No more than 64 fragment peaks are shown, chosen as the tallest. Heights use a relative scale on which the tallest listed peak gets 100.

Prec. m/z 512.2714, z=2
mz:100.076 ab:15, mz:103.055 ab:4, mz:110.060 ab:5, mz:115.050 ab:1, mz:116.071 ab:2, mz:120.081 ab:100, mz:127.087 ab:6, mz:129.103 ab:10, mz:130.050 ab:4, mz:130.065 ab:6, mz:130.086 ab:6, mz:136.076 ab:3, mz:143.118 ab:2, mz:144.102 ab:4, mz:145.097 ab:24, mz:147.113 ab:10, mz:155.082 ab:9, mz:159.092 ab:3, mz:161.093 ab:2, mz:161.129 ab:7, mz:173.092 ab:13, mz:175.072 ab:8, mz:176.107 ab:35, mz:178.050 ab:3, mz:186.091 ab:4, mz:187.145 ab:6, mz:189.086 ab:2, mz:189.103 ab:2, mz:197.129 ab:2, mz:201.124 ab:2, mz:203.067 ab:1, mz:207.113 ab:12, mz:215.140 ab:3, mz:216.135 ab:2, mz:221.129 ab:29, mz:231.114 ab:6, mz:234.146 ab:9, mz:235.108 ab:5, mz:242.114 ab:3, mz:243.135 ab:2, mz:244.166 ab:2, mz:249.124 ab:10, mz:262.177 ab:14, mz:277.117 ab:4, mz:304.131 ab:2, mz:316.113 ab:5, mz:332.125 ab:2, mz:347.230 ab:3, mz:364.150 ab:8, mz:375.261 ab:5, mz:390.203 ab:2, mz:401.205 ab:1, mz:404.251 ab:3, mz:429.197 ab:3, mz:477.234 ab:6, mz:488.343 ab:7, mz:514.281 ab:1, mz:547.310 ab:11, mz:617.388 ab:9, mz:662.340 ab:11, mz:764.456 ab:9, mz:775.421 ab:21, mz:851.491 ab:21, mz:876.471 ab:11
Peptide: FTLDE[+14.0157]GLSK
Reliability: probable, 90%
Runners-up: none
PTMs: methylation on E5; Molecular formula: C46H74N10O16; Explained intensity: 50%; Bond coverage: 8 of 8; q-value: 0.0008; From protein: Valine--tRNA ligase (valS, Q05873); Organism: Bacillus subtilis; Precursor neutral mass: 1022.528 Da; Order not shown by the fragments: none
Fragment assignments:
147.11 y1
234.15 y2
347.23 y3
404.25 y4
547.31 y5
662.34 y6
775.42 y7
876.47 y8
249.12 b2
477.23 b4
129.10 y1-H2O
130.09 y1-NH3
216.14 y2-H2O
231.11 b2-H2O
221.13 a2
187.15 int. TL-CO
197.13 int. TL-H2O
201.12 int. LS
215.14 int. TL
316.11 int. DE[+14.0157]G
401.21 int. E[+14.0157]GLS
429.20 int. LDE[+14.0157]G
120.08 Imm-F

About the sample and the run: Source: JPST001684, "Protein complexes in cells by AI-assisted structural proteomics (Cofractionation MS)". The sample was prepared from Bacillus subtilis subsp. subtilis str. 168. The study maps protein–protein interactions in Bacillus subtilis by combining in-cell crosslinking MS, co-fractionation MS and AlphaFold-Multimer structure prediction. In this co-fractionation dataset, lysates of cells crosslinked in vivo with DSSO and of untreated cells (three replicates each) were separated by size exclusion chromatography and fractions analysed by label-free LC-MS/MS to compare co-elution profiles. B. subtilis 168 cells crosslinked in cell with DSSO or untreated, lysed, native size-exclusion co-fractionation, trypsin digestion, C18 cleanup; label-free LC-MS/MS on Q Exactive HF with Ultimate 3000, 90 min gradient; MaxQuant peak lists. Sample conditions: strain: 168. Protease for the digest: trypsin.